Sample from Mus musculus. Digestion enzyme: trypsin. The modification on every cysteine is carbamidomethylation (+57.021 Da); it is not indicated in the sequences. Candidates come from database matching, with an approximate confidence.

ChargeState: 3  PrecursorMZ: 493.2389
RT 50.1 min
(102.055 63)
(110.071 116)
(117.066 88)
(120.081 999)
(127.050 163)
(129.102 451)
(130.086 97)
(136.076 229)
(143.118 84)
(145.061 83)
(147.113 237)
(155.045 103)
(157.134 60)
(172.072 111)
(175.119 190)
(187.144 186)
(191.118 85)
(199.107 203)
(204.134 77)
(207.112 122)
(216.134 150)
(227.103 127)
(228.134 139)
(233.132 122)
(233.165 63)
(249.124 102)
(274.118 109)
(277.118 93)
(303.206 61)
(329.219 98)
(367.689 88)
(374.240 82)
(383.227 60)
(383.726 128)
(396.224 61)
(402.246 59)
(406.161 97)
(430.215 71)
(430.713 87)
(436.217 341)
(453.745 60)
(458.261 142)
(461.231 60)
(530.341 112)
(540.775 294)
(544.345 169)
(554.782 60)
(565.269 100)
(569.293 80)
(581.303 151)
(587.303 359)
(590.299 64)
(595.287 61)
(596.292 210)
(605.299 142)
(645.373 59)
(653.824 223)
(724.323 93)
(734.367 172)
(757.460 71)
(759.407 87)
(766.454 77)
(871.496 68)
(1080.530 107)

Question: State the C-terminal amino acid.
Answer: Arginine, symbol R.

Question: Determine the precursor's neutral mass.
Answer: 1476.695 Da, which is the difference m/z − 1.00728 multiplied by 3.

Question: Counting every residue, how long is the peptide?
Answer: Residue count: 13.

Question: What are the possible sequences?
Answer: GNPESSFNDKNLR (confident)

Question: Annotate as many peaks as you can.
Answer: 175.119: y1, 402.246: y3, 530.341: y4, 645.373: y5, 759.407: y6, 453.745: y7++, 540.775: y9++, 605.299: y10++, 653.824: y11++, 436.217: y11+++, 172.072: b2, 596.292: y10-H2O++, 155.045: b2-NH3, 102.055: imm E, 120.081: imm F
Likely interfering peptide: INNVAVAVGK/2 at m/z 492.80, with 147.113: y1, 204.134: y2, 228.134: b2, 374.240: y4, 544.345: y6, 757.460: y8, 871.496: y9